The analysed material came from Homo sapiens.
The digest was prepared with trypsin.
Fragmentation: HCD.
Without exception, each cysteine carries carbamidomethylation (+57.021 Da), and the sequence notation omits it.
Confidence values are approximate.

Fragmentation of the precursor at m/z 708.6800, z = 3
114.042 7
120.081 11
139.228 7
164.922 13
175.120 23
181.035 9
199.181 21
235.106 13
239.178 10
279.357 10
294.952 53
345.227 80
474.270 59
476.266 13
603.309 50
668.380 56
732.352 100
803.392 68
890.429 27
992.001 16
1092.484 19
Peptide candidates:
1. ILQSQDFSLDSSAEEEGLR (high)
Mods: none | Molecular formula: C89H142N24O36 | Calculated mass: 2123.0019 Da | Mass error: +7.7 ppm | Backbone bonds with an ion: 8 of 18 | From protein: EEIG family member 2 (EEIG2, Q5T8I3) | Protein's organism: Homo sapiens | Measured neutral mass: 2123.018 Da
Peak labels:
120.081,immonium F
175.120,y1
199.181,a2
235.106,int(FS)
345.227,y3
474.270,y4
603.309,y5
732.352,y6
803.392,y7
890.429,y8
1092.484,y10